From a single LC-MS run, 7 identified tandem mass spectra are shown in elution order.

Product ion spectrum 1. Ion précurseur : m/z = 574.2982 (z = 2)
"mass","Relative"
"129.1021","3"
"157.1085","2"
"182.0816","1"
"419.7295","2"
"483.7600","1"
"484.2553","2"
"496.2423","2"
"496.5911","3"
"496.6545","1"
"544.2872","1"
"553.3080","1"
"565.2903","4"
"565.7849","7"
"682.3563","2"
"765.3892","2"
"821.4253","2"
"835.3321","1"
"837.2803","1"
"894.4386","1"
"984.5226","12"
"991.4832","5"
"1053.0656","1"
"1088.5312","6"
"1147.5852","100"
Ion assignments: 182.0816 = y1 +Y; 765.3892 = y6; 894.4386 = y7 +E; 991.4832 = y8 +P; 496.2423 = y8++; 553.3080 = b5; 682.3563 = b6 +E; 419.7295 = b7++ +R; 483.7600 = b8++ +Q; 821.4253 = b7-NH3; 565.2903 = p-H2O++; 565.7849 = p-NH3++; 1147.5852 = p
Call: RPEGIERQY
Probability: 0.99
Close rivals: none
Precursor error: +3.2 ppm | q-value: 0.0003 | Organism: Homo sapiens

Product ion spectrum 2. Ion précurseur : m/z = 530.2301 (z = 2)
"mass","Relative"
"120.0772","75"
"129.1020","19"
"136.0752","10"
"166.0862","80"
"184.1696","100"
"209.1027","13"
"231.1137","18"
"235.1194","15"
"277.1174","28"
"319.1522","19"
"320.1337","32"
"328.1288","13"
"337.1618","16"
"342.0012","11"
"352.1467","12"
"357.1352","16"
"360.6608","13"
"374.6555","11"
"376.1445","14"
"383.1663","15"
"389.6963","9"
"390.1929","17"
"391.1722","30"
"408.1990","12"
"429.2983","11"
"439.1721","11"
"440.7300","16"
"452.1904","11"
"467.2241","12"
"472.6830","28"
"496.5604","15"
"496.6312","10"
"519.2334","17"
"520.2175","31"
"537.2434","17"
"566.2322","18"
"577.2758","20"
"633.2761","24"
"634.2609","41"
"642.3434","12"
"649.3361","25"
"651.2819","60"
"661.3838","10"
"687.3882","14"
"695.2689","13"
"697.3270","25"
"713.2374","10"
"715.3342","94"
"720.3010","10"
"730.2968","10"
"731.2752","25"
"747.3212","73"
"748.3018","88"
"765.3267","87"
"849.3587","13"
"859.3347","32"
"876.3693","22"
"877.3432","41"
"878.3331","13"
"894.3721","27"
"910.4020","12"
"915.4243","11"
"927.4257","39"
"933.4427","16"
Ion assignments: 166.0862 = y1 +F; 337.1618 = b3 +QAH; 408.1990 = b4 +A; 537.2434 = b5 +E; 651.2819 = b6 +N; 765.3267 = b7 +N; 383.1663 = b7++; 894.3721 = b8 +E; 277.1174 = y2-H2O; 319.1522 = b3-H2O; 320.1337 = b3-NH3; 390.1929 = b4-H2O; 391.1722 = b4-NH3; 519.2334 = b5-H2O; 520.2175 = b5-NH3; 633.2761 = b6-H2O; 634.2609 = b6-NH3; 747.3212 = b7-H2O; 748.3018 = b7-NH3; 374.6555 = b7-NH3++; 877.3432 = b8-NH3; 439.1721 = b8-NH3++; 209.1027 = int. AH; 452.1904 = int. HAEN
Call: QAHAENNEF
Probability: 0.99
Close rivals: none
Precursor error: +3.7 ppm | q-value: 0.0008 | Organism: Homo sapiens

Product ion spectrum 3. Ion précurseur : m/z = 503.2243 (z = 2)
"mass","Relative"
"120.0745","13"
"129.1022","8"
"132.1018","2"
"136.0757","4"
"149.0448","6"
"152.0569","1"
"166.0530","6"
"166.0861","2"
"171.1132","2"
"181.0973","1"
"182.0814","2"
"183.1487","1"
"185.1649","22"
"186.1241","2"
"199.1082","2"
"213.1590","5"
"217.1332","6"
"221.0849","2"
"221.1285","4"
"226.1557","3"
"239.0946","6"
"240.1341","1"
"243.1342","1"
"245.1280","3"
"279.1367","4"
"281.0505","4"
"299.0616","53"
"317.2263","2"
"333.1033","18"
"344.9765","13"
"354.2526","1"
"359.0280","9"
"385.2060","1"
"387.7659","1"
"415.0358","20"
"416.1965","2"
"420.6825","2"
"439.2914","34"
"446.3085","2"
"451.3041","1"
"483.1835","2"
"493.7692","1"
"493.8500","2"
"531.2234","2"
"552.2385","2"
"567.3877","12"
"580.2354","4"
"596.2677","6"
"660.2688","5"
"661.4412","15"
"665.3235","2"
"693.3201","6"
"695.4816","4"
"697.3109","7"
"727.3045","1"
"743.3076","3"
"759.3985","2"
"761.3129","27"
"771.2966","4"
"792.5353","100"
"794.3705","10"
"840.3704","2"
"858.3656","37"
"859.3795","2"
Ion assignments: 166.0530 = y1 +M[Oxidation]; 279.1367 = y2 +L; 416.1965 = y3 +H; 531.2234 = y4 +D; 660.2688 = y5 +E; 761.3129 = y6 +T; 858.3656 = y7 +P; 245.1280 = b2 +FP; 727.3045 = b6; 596.2677 = y5-CH4SO; 697.3109 = y6-CH4SO; 743.3076 = y6-H2O; 794.3705 = y7-CH4SO; 420.6825 = y7-H2O++; 217.1332 = a2
Call: FPTEDHLM[Oxidation]
Probability: 0.99
Close rivals: none
Precursor error: +6.7 ppm | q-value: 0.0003 | Organism: Homo sapiens
Probably co-isolated: IVPKKPPLL, charge 2, m/z 502.85; its peaks: 132.1018 = y1; 213.1590 = b2; 439.2914 = y4; 567.3877 = y5; 695.4816 = y6; 792.5353 = y7

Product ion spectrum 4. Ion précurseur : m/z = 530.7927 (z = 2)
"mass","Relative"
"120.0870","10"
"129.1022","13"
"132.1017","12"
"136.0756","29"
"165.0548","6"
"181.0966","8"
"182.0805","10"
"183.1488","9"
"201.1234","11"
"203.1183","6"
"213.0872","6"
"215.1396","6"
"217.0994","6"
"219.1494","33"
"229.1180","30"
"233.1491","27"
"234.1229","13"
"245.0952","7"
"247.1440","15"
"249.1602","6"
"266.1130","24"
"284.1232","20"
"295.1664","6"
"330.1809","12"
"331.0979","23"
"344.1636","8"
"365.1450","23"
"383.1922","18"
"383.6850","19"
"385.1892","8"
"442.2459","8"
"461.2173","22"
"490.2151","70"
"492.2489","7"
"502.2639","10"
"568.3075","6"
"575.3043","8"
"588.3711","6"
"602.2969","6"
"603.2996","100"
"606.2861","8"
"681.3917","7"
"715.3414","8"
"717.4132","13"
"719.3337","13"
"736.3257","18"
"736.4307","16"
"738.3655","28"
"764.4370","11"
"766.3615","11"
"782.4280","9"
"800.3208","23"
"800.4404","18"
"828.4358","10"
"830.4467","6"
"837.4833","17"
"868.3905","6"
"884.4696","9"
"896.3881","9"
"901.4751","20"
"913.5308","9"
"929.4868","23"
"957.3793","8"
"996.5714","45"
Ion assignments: 132.1017 = y1 +L; 233.1491 = y2 +T; 588.3711 = y5 +KNI; 717.4132 = y6 +E; 913.5308 = y8 +PV; 245.0952 = b2 +M[Oxidation]P; 344.1636 = b3 +V; 715.3414 = b6 +EKN; 215.1396 = y2-H2O; 181.0966 = b2-CH4SO; 217.0994 = a2
Call: M[Oxidation]PVEKNITL
Probability: 0.90
Close rivals: none
Precursor error: +7.0 ppm | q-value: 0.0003 | Organism: Homo sapiens

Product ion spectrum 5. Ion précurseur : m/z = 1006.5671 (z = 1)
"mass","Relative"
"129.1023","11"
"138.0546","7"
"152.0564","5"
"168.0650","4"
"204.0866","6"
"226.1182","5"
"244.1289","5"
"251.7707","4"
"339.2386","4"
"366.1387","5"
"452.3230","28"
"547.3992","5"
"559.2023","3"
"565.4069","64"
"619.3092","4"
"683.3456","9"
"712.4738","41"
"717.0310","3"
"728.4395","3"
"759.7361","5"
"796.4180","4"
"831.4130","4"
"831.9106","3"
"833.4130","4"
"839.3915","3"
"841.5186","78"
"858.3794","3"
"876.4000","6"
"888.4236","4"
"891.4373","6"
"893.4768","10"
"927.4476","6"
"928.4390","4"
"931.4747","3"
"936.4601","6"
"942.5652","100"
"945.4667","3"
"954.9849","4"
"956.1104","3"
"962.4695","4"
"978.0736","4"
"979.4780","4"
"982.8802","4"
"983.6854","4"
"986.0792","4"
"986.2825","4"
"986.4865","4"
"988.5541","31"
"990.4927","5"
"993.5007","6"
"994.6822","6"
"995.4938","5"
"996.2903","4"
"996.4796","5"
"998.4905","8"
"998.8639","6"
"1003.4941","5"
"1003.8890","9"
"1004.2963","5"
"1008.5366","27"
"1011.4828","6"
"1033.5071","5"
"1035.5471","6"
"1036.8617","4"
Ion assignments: 683.3456 = y5; 796.4180 = y6 +L; 893.4768 = y7 +P; 452.3230 = b4; 565.4069 = b5 +I; 712.4738 = b6 +F; 841.5186 = b7 +E; 547.3992 = b5-H2O; 942.5652 = p-CH4SO; 988.5541 = p-H2O; 339.2386 = int. PLK
Call: IPLKIFEM[Oxidation]
Probability: 0.99
Close rivals: none
Precursor error: +2.9 ppm | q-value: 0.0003 | Organism: Homo sapiens

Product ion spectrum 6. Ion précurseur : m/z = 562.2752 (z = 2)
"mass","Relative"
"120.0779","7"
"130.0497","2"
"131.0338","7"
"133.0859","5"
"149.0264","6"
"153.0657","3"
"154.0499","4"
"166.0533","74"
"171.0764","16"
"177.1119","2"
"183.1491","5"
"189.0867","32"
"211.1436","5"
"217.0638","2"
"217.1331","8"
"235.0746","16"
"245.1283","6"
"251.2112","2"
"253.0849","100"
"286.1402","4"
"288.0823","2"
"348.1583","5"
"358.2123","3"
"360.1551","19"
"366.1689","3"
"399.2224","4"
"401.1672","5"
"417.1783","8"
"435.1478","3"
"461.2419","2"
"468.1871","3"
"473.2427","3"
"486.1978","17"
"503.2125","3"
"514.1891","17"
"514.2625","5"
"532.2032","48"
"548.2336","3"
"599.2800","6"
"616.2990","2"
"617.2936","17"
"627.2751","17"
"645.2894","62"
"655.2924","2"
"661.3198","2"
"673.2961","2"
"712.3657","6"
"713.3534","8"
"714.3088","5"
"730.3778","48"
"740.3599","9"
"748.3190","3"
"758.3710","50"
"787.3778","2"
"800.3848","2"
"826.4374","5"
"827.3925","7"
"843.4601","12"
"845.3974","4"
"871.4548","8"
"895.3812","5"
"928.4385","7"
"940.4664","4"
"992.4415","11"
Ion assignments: 166.0533 = y1 +M[Oxidation]; 253.0849 = y2 +S; 366.1689 = y3 +L; 211.1436 = b2 +IP; 358.2123 = b3 +F; 473.2427 = b4 +D; 645.2894 = b6 +GD; 758.3710 = b7 +L; 871.4548 = b8 +L; 189.0867 = y2-CH4SO; 235.0746 = y2-H2O; 348.1583 = y3-H2O; 461.2419 = y4-H2O; 748.3190 = y7-H2O; 895.3812 = y8-H2O; 992.4415 = y9-H2O; 627.2751 = b6-H2O; 740.3599 = b7-H2O; 183.1491 = a2; 617.2936 = a6; 730.3778 = a7; 843.4601 = a8; 217.1331 = int. PF-CO; 245.1283 = int. PF; 286.1402 = int. GDL; 288.0823 = int. DGD; 360.1551 = int. PFD; 399.2224 = int. GDLL; 401.1672 = int. DGDL; 417.1783 = int. PFDG; 435.1478 = int. FDGD; 532.2032 = int. PFDGD
Call: IPFDGDLLSM[Oxidation]
Probability: 0.99
Close rivals: none
Precursor error: +8.1 ppm | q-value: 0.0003 | Organism: Homo sapiens

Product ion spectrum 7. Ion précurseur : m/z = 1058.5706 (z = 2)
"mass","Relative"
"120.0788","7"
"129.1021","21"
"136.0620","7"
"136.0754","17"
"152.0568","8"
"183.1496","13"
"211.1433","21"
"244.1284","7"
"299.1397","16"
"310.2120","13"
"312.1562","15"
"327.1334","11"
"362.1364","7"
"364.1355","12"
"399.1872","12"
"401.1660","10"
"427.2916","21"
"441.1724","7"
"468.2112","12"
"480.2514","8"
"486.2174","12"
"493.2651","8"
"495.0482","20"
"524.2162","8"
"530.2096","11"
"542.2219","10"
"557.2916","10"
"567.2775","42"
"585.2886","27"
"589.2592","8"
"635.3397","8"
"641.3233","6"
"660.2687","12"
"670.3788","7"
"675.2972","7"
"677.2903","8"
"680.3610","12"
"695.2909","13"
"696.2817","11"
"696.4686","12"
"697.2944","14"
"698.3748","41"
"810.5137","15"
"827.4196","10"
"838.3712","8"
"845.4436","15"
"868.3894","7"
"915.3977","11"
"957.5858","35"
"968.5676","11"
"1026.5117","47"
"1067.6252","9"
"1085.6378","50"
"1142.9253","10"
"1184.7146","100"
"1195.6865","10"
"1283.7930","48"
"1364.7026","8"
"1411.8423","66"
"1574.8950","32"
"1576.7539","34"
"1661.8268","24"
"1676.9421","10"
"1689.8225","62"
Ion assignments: 427.2916 = y4; 696.4686 = y6 +RL; 810.5137 = y7 +N; 957.5858 = y8 +F; 1085.6378 = y9 +Q; 1184.7146 = y10 +V; 1283.7930 = y11 +V; 1411.8423 = y12 +Q; 1574.8950 = y13 +Y; 327.1334 = b2 +YY; 441.1724 = b3 +N; 542.2219 = b4 +T; 1576.7539 = b12; 1689.8225 = b13 +L; 524.2162 = b4-H2O; 915.3977 = b7-NH3; 299.1397 = a2; 1661.8268 = a13; 183.1496 = int. LP-CO; 211.1433 = int. LP; 310.2120 = int. PLV; 120.0788 = imm F; 136.0754 = imm Y
Call: YYNTYQVVQFNRLPLVV
Probability: 0.99
Close rivals: none
Precursor error: +5.4 ppm | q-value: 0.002 | Organism: Homo sapiens

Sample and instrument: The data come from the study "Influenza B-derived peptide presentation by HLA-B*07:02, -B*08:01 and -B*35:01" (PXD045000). Organism(s): Homo sapiens. Cryomilled cell lysis, HLA-I immunoaffinity purification with W6/32, acid elution, RP-HPLC fractionation pooled into 9 pools, iRT peptides spiked; DDA LC-MS/MS on Q Exactive Plus. Sample conditions: strain: C1R.B*35:01; material: B-lymphoblastoid cells; genotype: transfected with HLA-B*35:01; treatment: uninfected; extract: HLA class I peptides immunopurified with W6/32 antibody; fraction: pool 8. No protease was added before measurement.